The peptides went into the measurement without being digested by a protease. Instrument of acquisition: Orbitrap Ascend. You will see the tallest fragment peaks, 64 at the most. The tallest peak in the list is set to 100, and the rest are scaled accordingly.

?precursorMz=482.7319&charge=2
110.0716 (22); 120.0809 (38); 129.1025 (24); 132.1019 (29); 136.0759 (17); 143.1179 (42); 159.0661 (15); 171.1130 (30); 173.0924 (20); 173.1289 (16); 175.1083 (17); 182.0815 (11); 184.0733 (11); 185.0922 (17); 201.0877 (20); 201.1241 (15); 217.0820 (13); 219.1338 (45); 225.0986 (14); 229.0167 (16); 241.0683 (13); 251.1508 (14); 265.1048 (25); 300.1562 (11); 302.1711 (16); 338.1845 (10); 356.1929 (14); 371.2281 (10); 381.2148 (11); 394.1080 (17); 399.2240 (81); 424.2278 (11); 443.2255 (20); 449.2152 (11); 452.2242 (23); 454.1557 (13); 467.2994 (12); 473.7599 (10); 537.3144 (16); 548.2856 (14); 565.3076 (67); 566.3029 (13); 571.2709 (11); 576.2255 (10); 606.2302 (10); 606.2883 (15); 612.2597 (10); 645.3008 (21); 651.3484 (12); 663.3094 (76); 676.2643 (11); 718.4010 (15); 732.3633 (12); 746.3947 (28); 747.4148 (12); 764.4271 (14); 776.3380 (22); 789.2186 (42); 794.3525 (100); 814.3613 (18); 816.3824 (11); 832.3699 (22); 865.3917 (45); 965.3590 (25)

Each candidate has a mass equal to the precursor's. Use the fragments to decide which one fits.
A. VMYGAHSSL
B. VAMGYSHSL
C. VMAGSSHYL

Answer: B

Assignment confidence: 0.99
Ion assignments: 110.07: H immonium, 132.10: y1, 136.08: Y immonium, 143.12: a2, 171.11: b2, 201.12: y2-18, 219.13: y2, 338.18: y3-18, 356.19: y3, 443.23: y4, 606.29: y5, 645.30: y6-18, 663.31: y6, 776.34: y7-18, 794.35: y7, 865.39: y8